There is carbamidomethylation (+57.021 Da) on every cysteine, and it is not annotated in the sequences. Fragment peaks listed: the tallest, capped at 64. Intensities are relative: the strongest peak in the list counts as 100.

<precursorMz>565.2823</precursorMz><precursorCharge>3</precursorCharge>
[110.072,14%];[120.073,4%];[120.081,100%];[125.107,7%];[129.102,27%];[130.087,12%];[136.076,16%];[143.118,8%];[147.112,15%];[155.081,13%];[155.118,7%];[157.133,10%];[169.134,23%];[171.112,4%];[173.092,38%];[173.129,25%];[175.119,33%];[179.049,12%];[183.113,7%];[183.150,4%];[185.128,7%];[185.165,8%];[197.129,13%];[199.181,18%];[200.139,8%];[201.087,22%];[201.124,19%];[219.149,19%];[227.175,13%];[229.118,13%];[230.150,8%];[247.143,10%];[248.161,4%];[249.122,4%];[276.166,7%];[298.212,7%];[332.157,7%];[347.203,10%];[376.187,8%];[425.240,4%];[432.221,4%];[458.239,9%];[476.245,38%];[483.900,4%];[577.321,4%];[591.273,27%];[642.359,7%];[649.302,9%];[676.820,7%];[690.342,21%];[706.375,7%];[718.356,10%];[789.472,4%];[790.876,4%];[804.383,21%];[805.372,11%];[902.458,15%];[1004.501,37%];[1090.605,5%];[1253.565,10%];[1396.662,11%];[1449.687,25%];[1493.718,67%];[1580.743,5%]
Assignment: LSPVVEILDVDEATR with a calcium ion in place of two protons (+37.947 Da) (unlocalised) (0.90)
Annotated peaks: 1493.718 -> y13, 476.245 -> y4, 1004.501 -> b9, 175.119 -> y1, 591.273 -> y5, 173.129 -> a2, 690.342 -> y6, 201.124 -> b2, 1396.662 -> y12, 805.372 -> y7, 347.203 -> y3, 649.302 -> y11²⁺, 458.239 -> y4-H2O, 183.113 -> b2-H2O, 276.166 -> y2, 1580.743 -> y14, 790.876 -> y14²⁺

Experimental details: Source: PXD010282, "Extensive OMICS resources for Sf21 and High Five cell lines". Organisms in this study: Spodoptera frugiperda and Trichoplusia ni. Proteolytic enzyme: trypsin. These are deconvoluted peaks, so an ion of higher charge, the precursor included, can appear at its 1+ m/z.